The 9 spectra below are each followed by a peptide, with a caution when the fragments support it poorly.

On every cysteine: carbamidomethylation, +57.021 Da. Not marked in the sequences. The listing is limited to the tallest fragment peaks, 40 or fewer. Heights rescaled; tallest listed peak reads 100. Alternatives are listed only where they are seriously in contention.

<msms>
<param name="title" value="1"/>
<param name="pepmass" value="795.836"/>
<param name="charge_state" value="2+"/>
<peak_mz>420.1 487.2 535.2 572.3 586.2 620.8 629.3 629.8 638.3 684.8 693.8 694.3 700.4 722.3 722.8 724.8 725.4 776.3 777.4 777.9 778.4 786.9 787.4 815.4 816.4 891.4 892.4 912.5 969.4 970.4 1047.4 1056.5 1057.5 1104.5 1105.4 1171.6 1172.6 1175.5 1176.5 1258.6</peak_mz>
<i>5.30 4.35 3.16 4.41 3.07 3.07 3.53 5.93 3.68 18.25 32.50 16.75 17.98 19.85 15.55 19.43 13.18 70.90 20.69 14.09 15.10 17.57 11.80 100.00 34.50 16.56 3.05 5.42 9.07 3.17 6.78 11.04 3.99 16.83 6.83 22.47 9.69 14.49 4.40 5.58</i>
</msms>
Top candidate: AASGEAGRDPGSDSQ[Deamidated]GQ
How sure: tentative
Other candidates: AASGEAGRDPGSDSQGQ[Deamidated], tentative
Taxon: Acidithiobacillus caldus
Matched peaks (first sequence): {"420.1": "y4", "535.2": "y5", "776.3": "y8", "891.4": "y9", "1047.4": "y10", "1104.5": "y11", "1175.5": "y12", "724.8": "y15 2+", "487.2": "b6", "700.4": "b8", "815.4": "b9", "912.5": "b10", "969.4": "b11", "1056.5": "b12", "1171.6": "b13", "1258.6": "b14", "629.8": "b14 2+", "694.3": "b15 2+", "722.8": "b16 2+", "786.9": "precursor-H2O 2+", "777.4": "y8 M+1", "816.4": "b9 M+1", "892.4": "y9 M+1", "970.4": "b11 M+1", "1057.5": "b12 M+1", "1105.4": "y11 M+1", "1172.6": "b13 M+1", "1176.5": "y12 M+1"}

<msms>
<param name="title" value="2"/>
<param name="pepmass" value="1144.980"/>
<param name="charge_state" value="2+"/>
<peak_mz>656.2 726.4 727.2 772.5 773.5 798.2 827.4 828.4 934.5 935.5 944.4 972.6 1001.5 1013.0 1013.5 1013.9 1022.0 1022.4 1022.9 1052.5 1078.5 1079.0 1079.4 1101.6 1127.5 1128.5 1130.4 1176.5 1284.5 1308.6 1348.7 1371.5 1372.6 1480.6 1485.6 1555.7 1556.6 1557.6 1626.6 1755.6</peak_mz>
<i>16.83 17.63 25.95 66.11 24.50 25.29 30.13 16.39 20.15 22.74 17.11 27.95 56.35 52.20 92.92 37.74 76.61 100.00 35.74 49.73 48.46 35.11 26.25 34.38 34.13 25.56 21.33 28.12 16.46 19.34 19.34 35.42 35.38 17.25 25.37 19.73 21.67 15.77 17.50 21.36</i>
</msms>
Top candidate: AGHGFNAATGEYGDMFEMGVID
How sure: good
Explained intensity: 30%; Bonds covered: 10 of 21; Taxon: Acidithiobacillus caldus; Specificity: one end was not made by the enzyme
Matched peaks: {"726.4": "b8", "827.4": "b9", "1013.5": "b11", "1176.5": "b12", "1348.7": "b14", "1626.6": "b16", "1755.6": "b17", "972.6": "b19 2+", "1022.0": "b20 2+", "1078.5": "b21 2+", "828.4": "b9 M+1"}

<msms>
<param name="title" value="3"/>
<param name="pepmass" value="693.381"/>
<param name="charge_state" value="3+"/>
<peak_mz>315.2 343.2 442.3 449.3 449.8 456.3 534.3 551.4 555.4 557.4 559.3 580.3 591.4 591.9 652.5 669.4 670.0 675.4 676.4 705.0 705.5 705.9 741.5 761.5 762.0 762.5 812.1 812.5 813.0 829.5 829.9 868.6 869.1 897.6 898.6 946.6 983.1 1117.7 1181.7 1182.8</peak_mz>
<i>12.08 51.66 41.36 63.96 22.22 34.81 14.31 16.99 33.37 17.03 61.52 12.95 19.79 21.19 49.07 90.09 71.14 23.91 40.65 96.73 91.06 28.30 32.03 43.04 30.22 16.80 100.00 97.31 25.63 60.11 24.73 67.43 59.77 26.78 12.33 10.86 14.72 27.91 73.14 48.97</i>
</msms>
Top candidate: [Carbamyl]-ADLITIARPYADAIFSVAK
How sure: tentative
Matched peaks: {"551.4": "y5", "1181.7": "y11", "591.4": "y11 2+", "669.4": "y12 2+", "705.0": "y13 2+", "761.5": "y14 2+", "812.1": "y15 2+", "868.6": "y16 2+", "343.2": "b3", "456.3": "b4", "557.4": "b5", "741.5": "b7", "897.6": "b8", "449.3": "b8 2+", "652.5": "b6-H2O", "315.2": "a3", "898.6": "b8 M+1", "1182.8": "y11 M+1"}

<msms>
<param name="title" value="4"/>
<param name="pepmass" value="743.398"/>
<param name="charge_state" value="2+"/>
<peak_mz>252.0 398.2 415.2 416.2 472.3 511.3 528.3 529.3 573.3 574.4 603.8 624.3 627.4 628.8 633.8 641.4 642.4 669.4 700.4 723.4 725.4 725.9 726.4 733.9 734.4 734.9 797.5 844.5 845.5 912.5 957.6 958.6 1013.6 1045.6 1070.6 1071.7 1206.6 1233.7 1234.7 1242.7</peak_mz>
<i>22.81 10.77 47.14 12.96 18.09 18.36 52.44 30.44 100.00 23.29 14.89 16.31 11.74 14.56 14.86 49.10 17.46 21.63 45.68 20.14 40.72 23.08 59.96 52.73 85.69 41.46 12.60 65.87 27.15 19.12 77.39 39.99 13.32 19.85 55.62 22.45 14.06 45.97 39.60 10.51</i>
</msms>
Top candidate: NHYIIVGDTPLSR as its M+1 isotope
How sure: firm
Explained intensity: 67%; Bonds covered: 7 of 12
Matched peaks: {"472.3": "y4", "573.3": "y5", "844.5": "y8", "957.6": "y9", "1070.6": "y10", "1233.7": "y11", "252.0": "b2", "415.2": "b3", "528.3": "b4", "641.4": "b5", "797.5": "b7", "912.5": "b8", "1013.6": "b9", "398.2": "b3-NH3", "511.3": "b4-NH3", "624.3": "b5-NH3", "723.4": "b6-NH3", "1206.6": "b11-NH3", "733.9": "precursor-H2O 2+", "416.2": "b3 M+1", "574.4": "y5 M+1", "642.4": "b5 M+1", "845.5": "y8 M+1", "958.6": "y9 M+1", "1071.7": "y10 M+1", "1234.7": "y11 M+1"}

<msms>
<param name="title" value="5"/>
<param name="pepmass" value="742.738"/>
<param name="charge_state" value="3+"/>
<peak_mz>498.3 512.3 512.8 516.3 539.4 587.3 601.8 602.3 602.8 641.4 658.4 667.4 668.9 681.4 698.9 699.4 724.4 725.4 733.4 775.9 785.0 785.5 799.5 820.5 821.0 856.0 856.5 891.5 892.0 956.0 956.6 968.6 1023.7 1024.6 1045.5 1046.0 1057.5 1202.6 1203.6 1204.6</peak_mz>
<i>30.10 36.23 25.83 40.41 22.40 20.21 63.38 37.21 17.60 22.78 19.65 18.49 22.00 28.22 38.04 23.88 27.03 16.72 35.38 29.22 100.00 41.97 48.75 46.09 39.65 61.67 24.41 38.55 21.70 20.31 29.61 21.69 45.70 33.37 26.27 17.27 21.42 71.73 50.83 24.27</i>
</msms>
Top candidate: AIMEAAAATDAPVILQASAGARK
How sure: good
Explained intensity: 32%; Bonds covered: 8 of 22
Matched peaks: {"641.4": "y13 2+", "698.9": "y14 2+", "785.0": "y16 2+", "820.5": "y17 2+", "856.0": "y18 2+", "891.5": "y19 2+", "956.0": "y20 2+", "681.4": "y21 3+", "516.3": "b5", "587.3": "b6", "658.4": "b7"}

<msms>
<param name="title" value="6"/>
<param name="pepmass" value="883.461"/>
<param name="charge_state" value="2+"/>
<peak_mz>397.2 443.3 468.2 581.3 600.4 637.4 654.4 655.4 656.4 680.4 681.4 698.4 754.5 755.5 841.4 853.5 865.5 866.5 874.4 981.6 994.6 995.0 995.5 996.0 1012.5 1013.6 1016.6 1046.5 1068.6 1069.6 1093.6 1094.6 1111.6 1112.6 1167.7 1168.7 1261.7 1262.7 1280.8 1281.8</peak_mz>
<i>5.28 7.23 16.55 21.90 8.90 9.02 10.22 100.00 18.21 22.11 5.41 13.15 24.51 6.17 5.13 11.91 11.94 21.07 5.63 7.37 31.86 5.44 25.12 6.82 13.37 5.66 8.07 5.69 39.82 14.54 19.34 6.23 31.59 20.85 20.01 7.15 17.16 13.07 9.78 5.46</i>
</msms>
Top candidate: EPMGALVSQVVPN[Deamidated]GPAAK
How sure: good
Explained intensity: 76%; Bonds covered: 8 of 17
Matched peaks: {"443.3": "y5", "655.4": "y7", "754.5": "y8", "853.5": "y9", "981.6": "y10", "1068.6": "y11", "1167.7": "y12", "1280.8": "y13", "698.4": "b7", "1012.5": "b10", "1111.6": "b11", "637.4": "y7-H2O", "397.2": "b4-H2O", "468.2": "b5-H2O", "581.3": "b6-H2O", "680.4": "b7-H2O", "994.6": "b10-H2O", "1093.6": "b11-H2O", "874.4": "precursor-H2O 2+", "656.4": "y7 M+1", "755.5": "y8 M+1", "1013.6": "b10 M+1", "1069.6": "y11 M+1", "1112.6": "b11 M+1", "1168.7": "y12 M+1", "1281.8": "y13 M+1"}

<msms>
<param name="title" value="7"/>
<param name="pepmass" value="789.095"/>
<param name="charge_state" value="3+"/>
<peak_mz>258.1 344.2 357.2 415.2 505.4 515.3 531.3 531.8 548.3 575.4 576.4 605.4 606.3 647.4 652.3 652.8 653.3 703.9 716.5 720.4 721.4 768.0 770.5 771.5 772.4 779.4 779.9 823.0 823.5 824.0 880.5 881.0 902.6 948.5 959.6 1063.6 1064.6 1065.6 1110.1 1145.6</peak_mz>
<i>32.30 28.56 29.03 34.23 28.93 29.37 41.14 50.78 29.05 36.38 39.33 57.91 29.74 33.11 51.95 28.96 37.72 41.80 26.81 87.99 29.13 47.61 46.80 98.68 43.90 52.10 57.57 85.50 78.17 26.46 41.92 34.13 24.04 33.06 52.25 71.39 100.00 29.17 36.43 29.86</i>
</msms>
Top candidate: AIEEPLRQIVAN[Deamidated]AGGEGSVVLNK
How sure: fair
Other candidates: AIEEPLRQ[Deamidated]IVANAGGEGSVVLNK, speculative
Taxon: Acidithiobacillus caldus
Matched peaks (first sequence): {"716.5": "y7", "902.6": "y9", "959.6": "y10", "1145.6": "y12", "575.4": "b10 2+", "703.9": "b13 2+", "1110.1": "b22 2+", "357.2": "y3-NH3"}

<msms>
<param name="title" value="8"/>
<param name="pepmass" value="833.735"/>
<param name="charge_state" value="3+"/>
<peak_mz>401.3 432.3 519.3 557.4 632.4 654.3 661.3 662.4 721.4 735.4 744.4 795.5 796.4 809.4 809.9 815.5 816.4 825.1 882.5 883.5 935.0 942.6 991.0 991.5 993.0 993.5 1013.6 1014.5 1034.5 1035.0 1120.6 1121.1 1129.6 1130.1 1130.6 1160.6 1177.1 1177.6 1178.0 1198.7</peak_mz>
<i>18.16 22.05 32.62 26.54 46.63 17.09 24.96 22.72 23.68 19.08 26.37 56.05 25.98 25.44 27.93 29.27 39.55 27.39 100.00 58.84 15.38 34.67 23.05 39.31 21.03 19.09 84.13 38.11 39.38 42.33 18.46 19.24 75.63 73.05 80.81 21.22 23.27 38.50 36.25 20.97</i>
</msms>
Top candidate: LQSADYRNLDYFMSYISN[Deamidated]GIK
How sure: good
Explained intensity: 54%; Bonds covered: 10 of 20
Matched peaks: {"432.3": "y4", "519.3": "y5", "632.4": "y6", "795.5": "y7", "882.5": "y8", "1013.6": "y9", "1160.6": "y10", "993.0": "y16 2+", "1129.6": "y19 2+", "809.4": "b13 2+", "991.0": "b16 2+", "1034.5": "b17 2+", "1177.1": "b20 2+", "816.4": "b7-H2O", "661.3": "b6-NH3 or b11-H2O 2+", "1120.6": "b19 2+ or y19-H2O 2+", "796.4": "y7 M+1", "883.5": "y8 M+1", "1014.5": "y9 M+1"}

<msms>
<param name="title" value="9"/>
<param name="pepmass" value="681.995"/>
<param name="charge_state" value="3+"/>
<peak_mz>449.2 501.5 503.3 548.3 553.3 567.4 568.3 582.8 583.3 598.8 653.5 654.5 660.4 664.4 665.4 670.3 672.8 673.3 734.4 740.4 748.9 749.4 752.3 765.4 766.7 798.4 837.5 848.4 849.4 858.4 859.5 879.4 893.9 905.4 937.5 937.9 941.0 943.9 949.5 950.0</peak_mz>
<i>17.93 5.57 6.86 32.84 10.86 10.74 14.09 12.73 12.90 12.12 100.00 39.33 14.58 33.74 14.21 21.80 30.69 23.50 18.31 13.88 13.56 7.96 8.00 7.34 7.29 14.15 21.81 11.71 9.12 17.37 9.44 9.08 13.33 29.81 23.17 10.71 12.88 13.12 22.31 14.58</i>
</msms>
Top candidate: GLDNYRGYSLGNWVCAAK
How sure: good
Explained intensity: 29%; Bonds covered: 8 of 17; Taxon: Gallus gallus; Specificity: one end was not made by the enzyme
Matched peaks: {"449.2": "y4", "548.3": "y5", "734.4": "y6", "848.4": "y7", "905.4": "y8", "553.3": "y10 2+", "937.5": "y16 2+", "598.8": "b11 2+", "748.9": "b13 2+", "798.4": "b14 2+", "949.5": "b17 2+"}

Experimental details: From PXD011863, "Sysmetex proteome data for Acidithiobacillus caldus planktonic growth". Derived from Acidithiobacillus caldus. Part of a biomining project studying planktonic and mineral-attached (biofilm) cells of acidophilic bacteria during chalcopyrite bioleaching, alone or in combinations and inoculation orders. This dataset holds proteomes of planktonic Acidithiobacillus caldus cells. Digestion was done with trypsin. Mass spectrometer: LTQ Orbitrap Elite. MS2 resolution: low (0.5 m/z tolerance).